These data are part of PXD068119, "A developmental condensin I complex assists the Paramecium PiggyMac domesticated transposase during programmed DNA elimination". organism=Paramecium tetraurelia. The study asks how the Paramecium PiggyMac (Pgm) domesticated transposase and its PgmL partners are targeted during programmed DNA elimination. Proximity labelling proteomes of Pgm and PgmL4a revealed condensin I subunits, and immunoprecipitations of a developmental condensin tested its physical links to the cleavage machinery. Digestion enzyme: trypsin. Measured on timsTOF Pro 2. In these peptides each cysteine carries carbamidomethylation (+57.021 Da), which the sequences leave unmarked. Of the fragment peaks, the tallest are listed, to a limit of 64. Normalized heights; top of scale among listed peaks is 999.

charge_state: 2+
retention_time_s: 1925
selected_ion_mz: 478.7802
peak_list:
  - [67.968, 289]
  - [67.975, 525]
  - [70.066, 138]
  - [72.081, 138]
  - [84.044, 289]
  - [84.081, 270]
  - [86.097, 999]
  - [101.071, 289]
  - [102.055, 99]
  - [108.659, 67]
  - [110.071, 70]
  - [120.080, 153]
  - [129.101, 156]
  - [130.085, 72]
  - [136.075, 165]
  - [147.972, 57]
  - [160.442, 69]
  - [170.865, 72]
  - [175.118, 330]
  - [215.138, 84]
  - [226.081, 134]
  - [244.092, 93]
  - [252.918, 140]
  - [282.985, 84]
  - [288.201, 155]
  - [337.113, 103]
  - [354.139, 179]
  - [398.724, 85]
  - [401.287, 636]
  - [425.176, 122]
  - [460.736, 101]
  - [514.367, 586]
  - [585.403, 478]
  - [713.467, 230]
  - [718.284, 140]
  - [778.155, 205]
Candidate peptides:
* ENQAILIR	confident, 99%
Elemental formula: C41H73N13O13
Precursor mass error: +0.8 ppm
Backbone bonds with an ion: 6 of 7
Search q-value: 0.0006
Order not shown by the fragments: E1-N2
Interpreted peaks:
  84.044 imm. E-H2O
  86.097 imm. L/I
  101.071 imm. Q
  102.055 a1
  175.118 y1
  226.081 b2-H2O
  244.092 b2
  288.201 y2
  354.139 b3-H2O
  401.287 y3
  425.176 b4-H2O
  514.367 y4
  585.403 y5
  713.467 y6